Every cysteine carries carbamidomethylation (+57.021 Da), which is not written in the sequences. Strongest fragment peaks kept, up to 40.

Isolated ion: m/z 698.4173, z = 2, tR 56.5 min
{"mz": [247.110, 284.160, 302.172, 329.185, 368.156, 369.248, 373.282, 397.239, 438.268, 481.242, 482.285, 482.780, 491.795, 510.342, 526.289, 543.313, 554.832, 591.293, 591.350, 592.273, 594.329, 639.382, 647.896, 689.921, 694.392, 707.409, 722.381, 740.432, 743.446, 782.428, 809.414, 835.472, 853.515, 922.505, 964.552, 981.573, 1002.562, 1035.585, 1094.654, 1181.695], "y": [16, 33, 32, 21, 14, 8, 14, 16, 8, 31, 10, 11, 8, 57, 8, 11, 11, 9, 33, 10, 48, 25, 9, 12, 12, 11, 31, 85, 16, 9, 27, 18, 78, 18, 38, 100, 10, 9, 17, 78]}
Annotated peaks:
m/z 373.282: y3
m/z 510.342: y4
m/z 639.382: y5
m/z 740.432: y6
m/z 853.515: y7
m/z 981.573: y8
m/z 1094.654: y9
m/z 1181.695: y10
m/z 591.350: y10++
m/z 647.896: y11++
m/z 302.172: b3
m/z 543.313: b5
m/z 964.552: y8-NH3
m/z 482.285: y8-H2O++
m/z 482.780: y8-NH3++
m/z 284.160: b3-H2O
m/z 526.289: b5-NH3
m/z 329.185: SIQ internal
m/z 368.156: TEH internal
m/z 481.242: LTEH internal
Candidates, best first:
* TLSIQLTEHILK (tentative)
* TLSLQLTEHILK (tentative)

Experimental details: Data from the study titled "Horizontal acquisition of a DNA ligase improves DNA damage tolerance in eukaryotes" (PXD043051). Organism: Adineta vaga. Recorded for this sample: material: whole animal soluble protein extract. Protease for the digest: trypsin. Measured on timsTOF Pro.